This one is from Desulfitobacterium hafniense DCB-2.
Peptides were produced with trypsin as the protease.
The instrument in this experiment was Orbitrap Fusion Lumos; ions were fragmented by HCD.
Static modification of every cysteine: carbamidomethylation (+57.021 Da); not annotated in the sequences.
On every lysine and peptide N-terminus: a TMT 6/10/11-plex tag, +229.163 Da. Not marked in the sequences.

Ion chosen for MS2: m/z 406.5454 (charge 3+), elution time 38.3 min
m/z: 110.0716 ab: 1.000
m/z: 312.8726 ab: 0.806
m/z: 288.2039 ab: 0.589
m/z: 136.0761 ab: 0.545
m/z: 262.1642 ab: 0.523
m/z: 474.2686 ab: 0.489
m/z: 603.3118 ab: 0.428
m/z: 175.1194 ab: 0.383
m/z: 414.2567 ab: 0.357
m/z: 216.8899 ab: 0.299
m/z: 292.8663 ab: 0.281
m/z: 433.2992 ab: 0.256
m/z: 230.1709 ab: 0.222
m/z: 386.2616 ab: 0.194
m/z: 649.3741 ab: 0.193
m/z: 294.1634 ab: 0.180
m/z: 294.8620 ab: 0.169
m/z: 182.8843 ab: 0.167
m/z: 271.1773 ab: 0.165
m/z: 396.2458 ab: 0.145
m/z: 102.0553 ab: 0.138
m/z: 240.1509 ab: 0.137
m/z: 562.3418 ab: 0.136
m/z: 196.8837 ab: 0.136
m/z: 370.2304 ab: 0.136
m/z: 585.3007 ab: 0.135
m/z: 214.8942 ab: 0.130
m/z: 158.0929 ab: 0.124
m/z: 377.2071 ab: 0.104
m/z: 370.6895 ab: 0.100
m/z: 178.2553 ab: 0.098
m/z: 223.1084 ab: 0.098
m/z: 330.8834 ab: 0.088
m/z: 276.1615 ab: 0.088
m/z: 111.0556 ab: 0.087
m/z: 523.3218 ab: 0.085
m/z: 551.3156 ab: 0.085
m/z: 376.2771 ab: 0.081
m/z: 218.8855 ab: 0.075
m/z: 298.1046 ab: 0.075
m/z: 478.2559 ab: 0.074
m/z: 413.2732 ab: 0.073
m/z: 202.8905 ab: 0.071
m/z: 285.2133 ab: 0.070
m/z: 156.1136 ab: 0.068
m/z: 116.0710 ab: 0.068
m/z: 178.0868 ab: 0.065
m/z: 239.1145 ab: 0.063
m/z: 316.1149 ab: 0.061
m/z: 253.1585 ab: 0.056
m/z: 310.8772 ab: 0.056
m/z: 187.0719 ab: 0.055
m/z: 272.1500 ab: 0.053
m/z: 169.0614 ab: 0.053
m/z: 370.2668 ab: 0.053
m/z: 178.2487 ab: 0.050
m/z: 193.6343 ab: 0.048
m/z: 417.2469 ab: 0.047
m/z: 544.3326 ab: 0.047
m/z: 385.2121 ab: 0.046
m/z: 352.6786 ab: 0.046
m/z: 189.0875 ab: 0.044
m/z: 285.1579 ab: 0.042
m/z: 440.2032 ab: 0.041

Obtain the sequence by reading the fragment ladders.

Precursor m/z 406.5454 at 3+ works out to 1216.614 Da neutral mass.

y ladder (C-terminus first), start = water + proton (19.018):
y1 175.1194: +156.1016 = R
y2 288.2039: +113.0845 = L/I
y3 417.2469: +129.0430 = E
y4 474.2686: +57.0217 = G
y5 603.3118: +129.0432 = E
Between the last y ion and the whole peptide (MH+): 614.31 = a gap that this step does not resolve

The b-ion series, read from the N-terminus, with a start of 1.007 (one proton):
b1 377.2071: +376.1998 = M(+15.99) with the terminal +229.16
b2 478.2559: +101.0488 = T

Across the two ladders, b 478.2559 to the complement of y 603.3118: 137.06 = H

Spectrum assigned to M[Oxidation]THEGEIR (calc. 1216.607 Da). The masses do not tell L from I, so that choice is not read from the ladders.

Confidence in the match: 99%
Fragment assignments:
102.06  Imm-E
110.07  Imm-H
158.09  y1-NH3+
175.12  y1+
230.17  tag ion
271.18  y2-NH3+
288.20  y2+
298.10  int. EGE-H2O
316.11  int. EGE
370.69  y6++
377.21  b1+
385.21  prec-CH4SO+++
414.26  b2-CH4SO+
417.25  y3+
474.27  y4+
478.26  b2+
551.32  b3-CH4SO+
585.30  y5-H2O+
603.31  y5+